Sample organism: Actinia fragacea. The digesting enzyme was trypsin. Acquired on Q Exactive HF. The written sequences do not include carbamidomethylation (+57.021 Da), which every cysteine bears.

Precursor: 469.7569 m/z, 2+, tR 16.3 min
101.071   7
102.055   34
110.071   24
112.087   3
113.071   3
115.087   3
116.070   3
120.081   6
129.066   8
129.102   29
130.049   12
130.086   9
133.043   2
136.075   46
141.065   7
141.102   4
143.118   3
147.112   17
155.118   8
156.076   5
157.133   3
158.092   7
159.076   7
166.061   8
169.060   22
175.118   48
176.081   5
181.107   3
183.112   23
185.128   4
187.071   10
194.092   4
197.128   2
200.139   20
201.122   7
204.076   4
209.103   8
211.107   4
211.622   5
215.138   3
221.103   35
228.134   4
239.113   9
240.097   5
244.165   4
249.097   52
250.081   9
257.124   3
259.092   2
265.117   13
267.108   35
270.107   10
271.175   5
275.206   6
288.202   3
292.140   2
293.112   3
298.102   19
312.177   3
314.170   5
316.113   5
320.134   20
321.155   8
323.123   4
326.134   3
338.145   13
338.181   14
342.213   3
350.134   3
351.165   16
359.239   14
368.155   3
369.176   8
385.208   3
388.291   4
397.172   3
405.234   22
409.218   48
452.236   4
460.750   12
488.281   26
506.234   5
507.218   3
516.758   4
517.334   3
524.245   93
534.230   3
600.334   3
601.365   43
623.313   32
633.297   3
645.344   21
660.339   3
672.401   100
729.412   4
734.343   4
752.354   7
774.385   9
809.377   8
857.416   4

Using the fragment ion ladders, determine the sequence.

The 2+ precursor ion, m/z 469.7569, has neutral mass 937.499 Da.

Reading from the C-terminal end, the y series starts at water plus a proton (19.018):
y1 175.118: +156.100 = R
y2 288.202: +113.084 = L/I
y3 359.239: +71.037 = A
y4 488.281: +129.042 = E
y5 601.365: +113.084 = L/I
y6 672.401: +71.036 = A
From the end of the y ladder to the whole peptide (MH+): 266.11 = a gap that could be E + H

b series | from N-terminus | start H+ (1.007):
b2 267.108: +266.101 = a gap that could be E + H
b3 338.145: +71.037 = A

Together the steps give [266.101]ALEALR, with each open stretch written as its mass. I and L are not distinguished.

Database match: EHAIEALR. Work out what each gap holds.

266.101: EH, 266.102 by calculation
Total: 937.498 Da calculated, 937.499 Da from the precursor.

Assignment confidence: confident, 99%
Peaks accounted for: y6 = 672.401 | b2-H2O = 249.097 | y1 = 175.118 | y5 = 601.365 | b2 = 267.108 | a1 = 102.055 | y4 = 488.281 | imm. H = 110.071 | y7++ = 405.234 | b3-H2O = 320.134 | y3 = 359.239 | b3 = 338.145 | parent-H2O++ = 460.750 | a2 = 239.113 | y1-NH3 = 158.092 | y2-NH3 = 271.175 | int. AIE = 314.170 | y2 = 288.202 | y3-NH3 = 342.213 | int. AIEA = 385.208 | imm. R-NH3 = 112.087 | b6-H2O = 633.297
Probable co-eluting peptide: EGEVDAYR (2+, m/z 469.72): b2 = 187.071 | b3 = 316.113 | y2 = 338.181 | y3 = 409.218 | y4 = 524.245 | y5 = 623.313 | y6 = 752.354 | y7 = 809.377